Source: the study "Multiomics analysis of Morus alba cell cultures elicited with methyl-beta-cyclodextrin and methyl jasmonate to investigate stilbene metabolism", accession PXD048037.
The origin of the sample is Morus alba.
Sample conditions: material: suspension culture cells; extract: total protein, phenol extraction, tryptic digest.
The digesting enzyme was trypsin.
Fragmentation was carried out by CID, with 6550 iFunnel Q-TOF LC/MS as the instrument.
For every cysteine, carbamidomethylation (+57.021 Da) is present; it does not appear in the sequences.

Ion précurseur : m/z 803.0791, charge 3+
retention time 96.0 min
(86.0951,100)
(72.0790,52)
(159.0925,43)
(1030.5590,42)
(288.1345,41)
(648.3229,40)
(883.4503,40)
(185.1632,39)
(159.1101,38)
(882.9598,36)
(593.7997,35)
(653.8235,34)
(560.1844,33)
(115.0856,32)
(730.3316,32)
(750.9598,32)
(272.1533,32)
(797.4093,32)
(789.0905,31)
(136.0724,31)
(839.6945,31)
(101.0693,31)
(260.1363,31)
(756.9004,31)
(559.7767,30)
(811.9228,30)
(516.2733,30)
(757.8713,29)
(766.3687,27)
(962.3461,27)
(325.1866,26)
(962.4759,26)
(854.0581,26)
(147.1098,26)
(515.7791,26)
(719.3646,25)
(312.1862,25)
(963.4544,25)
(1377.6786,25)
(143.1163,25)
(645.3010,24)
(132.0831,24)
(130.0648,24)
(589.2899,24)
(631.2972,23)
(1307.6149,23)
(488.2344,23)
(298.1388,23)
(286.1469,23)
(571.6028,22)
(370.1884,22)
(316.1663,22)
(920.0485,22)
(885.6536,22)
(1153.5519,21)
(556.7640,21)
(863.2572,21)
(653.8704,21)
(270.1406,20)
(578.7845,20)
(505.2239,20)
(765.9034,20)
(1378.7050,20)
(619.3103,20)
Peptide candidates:
#1 WTVQQAAELSVAAPTIAASLDSR and a sodium ion in place of a proton (+21.982 Da), position not fixed by the fragments (confidence 0.35)
Peak identities:
719.3646 y7
1030.5590 y10
515.7791 y10^2
811.9228 y16^2
882.9598 y18^2
288.1345 b2
1377.6786 b13
260.1363 a2
797.4093 prec-17^3
72.0790 immonium V
86.0951 immonium L/I
159.0925 immonium W